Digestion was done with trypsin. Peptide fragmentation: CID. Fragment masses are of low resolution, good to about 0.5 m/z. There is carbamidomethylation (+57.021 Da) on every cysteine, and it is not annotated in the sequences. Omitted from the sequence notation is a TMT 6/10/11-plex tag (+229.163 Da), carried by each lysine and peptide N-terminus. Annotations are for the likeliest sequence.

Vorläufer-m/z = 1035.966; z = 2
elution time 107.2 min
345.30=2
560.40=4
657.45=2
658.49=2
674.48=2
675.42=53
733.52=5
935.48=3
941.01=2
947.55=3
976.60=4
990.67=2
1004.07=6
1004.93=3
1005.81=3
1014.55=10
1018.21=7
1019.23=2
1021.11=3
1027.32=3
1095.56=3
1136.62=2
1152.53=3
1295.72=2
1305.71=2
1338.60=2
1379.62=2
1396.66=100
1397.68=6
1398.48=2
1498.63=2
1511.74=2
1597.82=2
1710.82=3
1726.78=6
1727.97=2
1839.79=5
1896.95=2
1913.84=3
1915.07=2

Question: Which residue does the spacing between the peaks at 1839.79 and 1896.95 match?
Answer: The distance between the peaks is 57.16, which fits the residue mass of glycine (G), 57.02.

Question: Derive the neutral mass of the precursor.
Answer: The neutral mass is 2069.917 Da, from (m/z − 1.00728) × 2.

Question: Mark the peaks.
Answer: b1 345.30; b3 560.40; b4-H2O 657.45; b4 675.42; y6 733.52; b6 935.48; y8 976.60; b7 1095.56; y9 1136.62; b8 1152.53; b9 1338.60; y11 1396.66; y11 13C 1397.68; b10 1498.63; y12 1511.74; b11 1597.82; b12 1710.82; y14 1726.78; y14 13C 1727.97; b13 1839.79; b14 1896.95

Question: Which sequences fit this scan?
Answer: DSQDPYCGWCVIEGR
Confidence: 99%

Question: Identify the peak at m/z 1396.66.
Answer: The peak at m/z 1396.66 is the ion y11, which here means the last 11 residues (PYCGWCVIEGR), charge 1+.

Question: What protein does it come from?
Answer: Plexin-B2 (Plxnb2, B2RXS4), residues 482 to 496 (shared; other genes: 1).

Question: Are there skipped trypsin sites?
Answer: It has none.

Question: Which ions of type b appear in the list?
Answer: b1, b3, b4, b6, b7, b8, b9, b10, b11, b12, b13 and b14.